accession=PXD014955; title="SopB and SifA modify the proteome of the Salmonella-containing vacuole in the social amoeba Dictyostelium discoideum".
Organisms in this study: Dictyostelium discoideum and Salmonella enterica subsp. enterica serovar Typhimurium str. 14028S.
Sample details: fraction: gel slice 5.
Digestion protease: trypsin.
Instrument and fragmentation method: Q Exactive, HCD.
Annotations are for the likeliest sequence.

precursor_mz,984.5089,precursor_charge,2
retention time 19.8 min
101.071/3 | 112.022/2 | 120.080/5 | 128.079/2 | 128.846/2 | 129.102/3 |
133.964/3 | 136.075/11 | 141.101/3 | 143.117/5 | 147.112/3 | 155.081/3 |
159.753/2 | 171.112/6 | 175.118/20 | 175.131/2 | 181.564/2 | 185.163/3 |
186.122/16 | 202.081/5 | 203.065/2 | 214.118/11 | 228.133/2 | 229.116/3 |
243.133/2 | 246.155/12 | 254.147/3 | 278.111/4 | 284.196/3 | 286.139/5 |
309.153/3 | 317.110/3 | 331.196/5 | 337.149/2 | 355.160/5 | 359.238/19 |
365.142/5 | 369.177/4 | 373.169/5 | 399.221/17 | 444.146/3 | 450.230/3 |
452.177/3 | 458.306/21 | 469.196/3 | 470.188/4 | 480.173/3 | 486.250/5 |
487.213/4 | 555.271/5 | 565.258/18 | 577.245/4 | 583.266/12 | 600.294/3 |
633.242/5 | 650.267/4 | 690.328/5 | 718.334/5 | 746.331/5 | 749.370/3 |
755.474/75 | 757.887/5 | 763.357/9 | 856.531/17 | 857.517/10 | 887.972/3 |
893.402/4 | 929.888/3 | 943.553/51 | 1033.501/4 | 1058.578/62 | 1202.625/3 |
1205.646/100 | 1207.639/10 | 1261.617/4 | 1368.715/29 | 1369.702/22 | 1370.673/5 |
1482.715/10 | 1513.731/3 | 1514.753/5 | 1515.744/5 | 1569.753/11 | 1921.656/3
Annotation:
- y1 +R, 175.118
- y2 +A, 246.155
- y3 +I, 359.238
- y4 +V, 458.306
- y7 +PSI, 755.474
- y9 +ST, 943.553
- y10 +D, 1058.578
- y11 +F, 1205.646
- y12 +Y, 1368.715
- b2 +LG, 171.112
- b3 +L, 284.196
- b4 +D, 399.221
- b5 +S, 486.250
- b6 +N, 600.294
- b7 +Y, 763.357
- b6-NH3, 583.266
- b7-NH3, 746.331
- b8-NH3, 893.402
- a2, 143.117
- internal-SN, 202.081
- internal-DS, 203.065
- internal-LD, 229.116
- internal-NY, 278.111
- internal-GLD, 286.139
- internal-DSN, 317.110
- internal-SNY, 365.142
- internal-GLDS, 373.169
- internal-DSNY, 480.173
- F immonium, 120.080
- Y immonium, 136.075
Candidate peptides:
* LGLDSNYFDSTPSIVIAR, 0.99
Molecular formula: C88H138N22O29
Calculated mass: 1967.0000 Da
Precursor mass error: +1.6 ppm
Intensity explained: 65%
Backbone bonds with an ion: 13 of 17
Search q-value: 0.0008
Source protein: Glutamate dehydrogenase 2 (glud2, Q54VI3)
Residues: 71-88
Taxon: Dictyostelium discoideum
Neutral mass: 1967.003 Da
Order not fixed by the main ion series: L1-G2, S10-T11, P12-I14